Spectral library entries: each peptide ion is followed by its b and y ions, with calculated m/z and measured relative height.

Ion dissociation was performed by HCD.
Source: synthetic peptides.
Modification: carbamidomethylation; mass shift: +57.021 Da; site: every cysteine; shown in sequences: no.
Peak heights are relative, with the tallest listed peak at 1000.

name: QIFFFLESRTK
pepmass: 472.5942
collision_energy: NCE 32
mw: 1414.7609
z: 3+
mz: [147.113, 242.150, 246.150, 248.160, 310.672, 367.214, 389.218, 404.262, 440.748, 491.294, 514.282, 536.287, 587.816, 620.336, 635.335, 644.358, 683.355, 733.420, 880.489, 1027.557]
relInt: [40, 60, 50, 30, 50, 180, 40, 40, 410, 510, 310, 30, 220, 1000, 20, 20, 10, 640, 350, 60]
ion: ["y1", "b2", "y4++", "y2", "y5++", "y6++", "b3", "y3", "y7++", "y4", "y8++", "b4", "y9++", "y5", "b10++", "y10++", "b5", "y6", "y7", "y8"]

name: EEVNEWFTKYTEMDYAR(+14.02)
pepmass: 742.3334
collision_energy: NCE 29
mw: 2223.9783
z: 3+
mz: [189.135, 259.092, 260.172, 423.235, 538.262, 595.779, 646.303, 669.302, 719.837, 798.345, 812.877, 877.398, 899.393, 934.420, 983.954, 1062.456, 1190.551, 1291.599]
relInt: [90, 560, 60, 490, 540, 260, 350, 810, 660, 740, 870, 500, 710, 1000, 710, 780, 200, 210]
ion: ["y1", "b2", "y2", "y3", "y4", "y9++", "y10++", "y5", "y11++", "y6", "y12++", "y13++", "y7", "y14++", "y15++", "y8", "y9", "y10"]

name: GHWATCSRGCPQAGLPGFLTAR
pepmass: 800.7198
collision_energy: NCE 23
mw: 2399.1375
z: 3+
mz: [195.088, 381.167, 614.346, 699.793, 735.312, 761.430, 763.822, 820.364, 924.454, 931.536, 974.978, 1010.496, 1103.536]
relInt: [583, 167, 83, 167, 250, 417, 83, 583, 167, 167, 333, 500, 1000]
ion: ["b2", "b3", "y12++", "b12++", "b13++", "y7", "b14++", "b15++", "y17++", "y9", "y18++", "y19++", "y20++"]

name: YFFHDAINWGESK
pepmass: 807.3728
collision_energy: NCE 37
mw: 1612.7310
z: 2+
mz: [147.113, 234.145, 311.139, 363.187, 420.209, 578.773, 595.266, 606.288, 652.307, 710.293, 720.331, 781.330, 833.415, 894.414, 904.452, 1008.457, 1019.479, 1156.538, 1303.607]
relInt: [380, 1000, 460, 140, 540, 250, 90, 450, 30, 290, 500, 300, 150, 140, 260, 100, 420, 130, 30]
ion: ["y1", "y2", "b2", "y3", "y4", "y10++", "b4", "y5", "y11++", "b5", "y6", "b6", "y7", "b7", "y8", "b8", "y9", "y10", "y11"]

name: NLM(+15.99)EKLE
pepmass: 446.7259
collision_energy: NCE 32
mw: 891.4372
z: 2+
mz: [148.060, 228.134, 261.145, 333.162, 375.170, 389.239, 389.704, 504.212, 518.282, 665.317, 745.391, 778.401]
relInt: [500, 270, 180, 80, 140, 430, 160, 60, 880, 1000, 50, 50]
ion: ["y1", "b2", "y2", "y5++", "b3", "y3", "y6++", "b4", "y4", "y5", "b6", "y6"]

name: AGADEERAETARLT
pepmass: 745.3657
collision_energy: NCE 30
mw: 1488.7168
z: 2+
mz: [120.066, 129.066, 200.103, 233.150, 315.130, 389.251, 459.262, 460.288, 523.783, 561.336, 588.304, 629.295, 681.336, 685.837, 690.378, 729.316, 761.415, 929.396, 1101.481]
relInt: [20, 40, 40, 110, 50, 50, 290, 50, 400, 220, 870, 1000, 70, 260, 70, 80, 200, 200, 80]
ion: ["y1", "b2", "b3", "y2", "b4", "y3", "y8++", "y4", "y9++", "y5", "y10++", "b12++", "y12++", "b13++", "y6", "b7", "y7", "b9", "b11"]

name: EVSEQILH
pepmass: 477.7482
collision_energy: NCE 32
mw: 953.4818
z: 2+
mz: [156.077, 229.118, 255.655, 269.161, 363.693, 382.245, 510.303, 639.346, 726.378, 825.446]
relInt: [1000, 110, 10, 630, 20, 240, 250, 130, 540, 20]
ion: ["y1", "b2", "y4++", "y2", "y6++", "y3", "y4", "y5", "y6", "y7"]